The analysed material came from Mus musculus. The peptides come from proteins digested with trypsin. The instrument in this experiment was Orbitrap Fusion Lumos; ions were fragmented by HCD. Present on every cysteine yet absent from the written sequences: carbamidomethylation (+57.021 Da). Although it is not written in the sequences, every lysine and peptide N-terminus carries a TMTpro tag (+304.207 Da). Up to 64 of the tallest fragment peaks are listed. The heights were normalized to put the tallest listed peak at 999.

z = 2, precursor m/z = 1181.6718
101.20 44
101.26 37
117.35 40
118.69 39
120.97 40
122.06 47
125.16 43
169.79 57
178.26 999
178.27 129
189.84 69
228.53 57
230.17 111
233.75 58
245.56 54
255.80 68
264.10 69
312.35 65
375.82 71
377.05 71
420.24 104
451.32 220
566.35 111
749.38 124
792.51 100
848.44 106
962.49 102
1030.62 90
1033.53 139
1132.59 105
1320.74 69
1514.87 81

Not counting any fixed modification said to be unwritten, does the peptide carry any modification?
Modifications to report: none.

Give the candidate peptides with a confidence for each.
  DNSQVNAVTVHTLLDK 99%

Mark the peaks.
420.24 (b1), 451.32 (y1), 566.35 (y2), 749.38 (b4), 792.51 (y4), 848.44 (b5), 962.49 (b6), 1030.62 (y6), 1033.53 (b7), 1132.59 (b8), 1514.87 (y11)

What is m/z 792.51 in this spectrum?
mz=792.51; ion=y4; description=the last 4 residues (LLDK), charge 1+

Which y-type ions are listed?
y1, y2, y4, y6 and y11.

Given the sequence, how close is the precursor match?
Error +6.0 ppm vs. calculated m/z 1181.6647.

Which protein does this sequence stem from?
Caveolae-associated protein 2 (Cavin2, Q63918), residues 49 to 64.